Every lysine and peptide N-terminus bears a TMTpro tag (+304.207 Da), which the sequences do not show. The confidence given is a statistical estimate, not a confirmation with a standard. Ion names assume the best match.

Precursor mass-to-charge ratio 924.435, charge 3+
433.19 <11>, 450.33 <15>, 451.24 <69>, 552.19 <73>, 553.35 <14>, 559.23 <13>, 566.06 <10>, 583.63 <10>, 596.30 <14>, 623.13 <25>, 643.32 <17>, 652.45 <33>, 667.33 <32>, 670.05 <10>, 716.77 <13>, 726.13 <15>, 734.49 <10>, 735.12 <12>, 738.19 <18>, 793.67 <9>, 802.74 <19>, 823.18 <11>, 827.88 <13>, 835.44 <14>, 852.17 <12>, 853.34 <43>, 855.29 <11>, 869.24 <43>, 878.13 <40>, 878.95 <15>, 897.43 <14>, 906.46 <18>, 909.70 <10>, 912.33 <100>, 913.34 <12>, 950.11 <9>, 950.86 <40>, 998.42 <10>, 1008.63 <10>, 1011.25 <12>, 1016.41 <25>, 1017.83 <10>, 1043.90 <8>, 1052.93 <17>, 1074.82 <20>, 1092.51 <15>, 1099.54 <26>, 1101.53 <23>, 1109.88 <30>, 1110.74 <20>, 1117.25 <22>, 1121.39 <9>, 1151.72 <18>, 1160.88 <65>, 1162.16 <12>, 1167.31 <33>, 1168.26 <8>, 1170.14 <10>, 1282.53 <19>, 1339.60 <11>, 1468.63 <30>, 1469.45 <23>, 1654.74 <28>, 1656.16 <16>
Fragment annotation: y1 +K (451.24), y2 +T (552.19), y3 +A (623.13), y4 +D (738.19), y5 +D (853.34), y6 +Y (1016.41), y7 +T (1117.25), y7++ (559.23), y8++ +W (652.45), y9++ +E (716.77), y11++ +DG (802.74), y12++ +V (852.17), y16++ (1052.93), y18++ +YA (1170.14), b1 +Q (433.19), b2 +Y (596.30), b3 +A (667.33), b6 +NDN[Deamidated] (1011.25), b8 +GV (1167.31), b9 +D (1282.53), b10 +G (1339.60), b11 +E (1468.63), b11++ (735.12), b12 +W (1654.74), b12++ (827.88), b13++ +T (878.13), b15++ +YD (1017.83), b16++ +D (1074.82), b18++ +AT (1160.88), y5-H2O (835.44), y6-H2O (998.42), y7-H2O (1099.54), b13-H2O++ (869.24), b14-H2O++ (950.86), b17-H2O++ (1101.53), y2 M+1 (553.35), b8 M+1 (1168.26), b11 M+1 (1469.45)
Candidates: {"QYANDN[Deamidated]GVDGEWTYDDATK": 0.55, "QYAN[Deamidated]DNGVDGEWTYDDATK": 0.40}
The peaks do not settle the modification site.
Protein match: Immunoglobulin G-binding protein G (spg, P06654)
Residues: 258-276
Organism: Streptococcus sp.
Precursor neutral mass: 2770.283 Da

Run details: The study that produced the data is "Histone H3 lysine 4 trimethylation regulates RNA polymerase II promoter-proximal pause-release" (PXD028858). The material is from Mus musculus. Experimental condition: strain: E14 embryonic stem cells, DPY30-mAID; material: cells; extract: immunoprecipitate; mixed conditions: vehicle (DMSO) 0 h and auxin 8 h; anti-RNA polymerase II and IgG control pull-downs. Digestion protease: trypsin. Instrument and fragmentation method: Orbitrap Fusion Lumos, CID. MS2 resolution: low (0.5 m/z tolerance).